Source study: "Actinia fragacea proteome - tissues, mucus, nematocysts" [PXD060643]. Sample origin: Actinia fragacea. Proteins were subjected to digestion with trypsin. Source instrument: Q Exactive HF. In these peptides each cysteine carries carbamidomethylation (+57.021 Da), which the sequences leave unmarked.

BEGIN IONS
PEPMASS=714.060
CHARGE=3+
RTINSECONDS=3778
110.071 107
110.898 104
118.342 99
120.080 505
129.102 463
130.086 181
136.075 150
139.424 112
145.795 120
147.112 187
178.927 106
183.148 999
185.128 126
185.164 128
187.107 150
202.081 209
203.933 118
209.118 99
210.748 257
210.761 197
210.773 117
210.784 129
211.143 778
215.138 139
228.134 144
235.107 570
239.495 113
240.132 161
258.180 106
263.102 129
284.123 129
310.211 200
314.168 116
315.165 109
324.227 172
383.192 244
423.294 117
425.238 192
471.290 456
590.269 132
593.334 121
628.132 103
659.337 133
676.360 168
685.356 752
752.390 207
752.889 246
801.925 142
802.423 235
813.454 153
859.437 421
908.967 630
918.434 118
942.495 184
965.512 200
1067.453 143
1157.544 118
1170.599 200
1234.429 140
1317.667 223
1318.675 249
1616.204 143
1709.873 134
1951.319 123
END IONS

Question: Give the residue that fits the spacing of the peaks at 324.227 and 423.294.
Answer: Between the peaks lies a gap of 99.067, matching valine (V), for which the residue mass is 99.068.

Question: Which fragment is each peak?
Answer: 147.112 [y1 +K], 685.356 [y6], 813.454 [y7 +K], 942.495 [y8 +E], 1170.599 [y10 +DI], 1317.667 [y11 +F], 659.337 [y11^2], 752.390 [y13^2 +SV], 801.925 [y14^2 +V], 859.437 [y15^2 +D], 908.967 [y16^2 +V], 965.512 [y17^2 +I], 676.360 [y18^3 +P], 211.143 [b2 +LP], 324.227 [b3 +I], 423.294 [b4 +V], 129.102 [y1-18], 130.086 [y1-17], 183.148 [a2], 187.107 [internal VS], 235.107 [internal FD-28], 263.102 [internal FD], 310.211 [internal PIV], 314.168 [internal VDV], 425.238 [internal PIVD], 120.080 [F immonium], 752.889 [y13^2 iso1], 802.423 [y14^2 iso1], 1318.675 [y11 iso1]

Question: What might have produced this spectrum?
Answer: LPIVDVSVFDIEKPNQQAK
Confidence in the match: secure, 99%